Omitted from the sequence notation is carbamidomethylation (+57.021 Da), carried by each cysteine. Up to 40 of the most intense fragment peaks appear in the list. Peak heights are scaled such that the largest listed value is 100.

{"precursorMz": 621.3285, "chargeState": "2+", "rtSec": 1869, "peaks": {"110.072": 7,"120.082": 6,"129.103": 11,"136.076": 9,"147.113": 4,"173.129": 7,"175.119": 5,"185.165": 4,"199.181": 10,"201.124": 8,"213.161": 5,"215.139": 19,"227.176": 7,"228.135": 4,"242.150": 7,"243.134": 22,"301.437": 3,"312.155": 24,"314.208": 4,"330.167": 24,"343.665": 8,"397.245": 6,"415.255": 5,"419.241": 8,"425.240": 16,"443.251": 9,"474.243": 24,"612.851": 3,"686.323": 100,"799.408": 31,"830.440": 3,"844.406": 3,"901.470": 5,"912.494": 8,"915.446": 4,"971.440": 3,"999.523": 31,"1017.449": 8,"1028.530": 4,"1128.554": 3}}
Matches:
1. IESILPDGQNR	very high
Molecular formula: C52H88N16O19 | Precursor error: +1.0 ppm | Explained intensity: 76% | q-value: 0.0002 | Source protein: Low-density lipoprotein receptor-related protein 2 (lrp2b, A0A8M9Q8X3) | Residues: 4245-4255
Fragment matches: 686.32 -> y(6), 799.41 -> y(7), 999.52 -> y(9), 474.24 -> y(4), 312.16 -> b(3)-H2O, 330.17 -> b(3), 243.13 -> b(2), 215.14 -> a(2), 425.24 -> b(4)-H2O, 199.18 -> IL-CO internal, 443.25 -> b(4), 201.12 -> SI internal, 912.49 -> y(8), 343.67 -> y(6)++, 173.13 -> SI-CO internal, 227.18 -> IL internal, 175.12 -> y(1), 415.26 -> a(4), 314.21 -> SIL internal

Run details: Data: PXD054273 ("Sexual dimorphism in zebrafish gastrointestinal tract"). Origin (species): Danio rerio. Sample details: material: gastrointestinal tract. Protease: trypsin. Data were collected with HCD fragmentation on Q Exactive HF.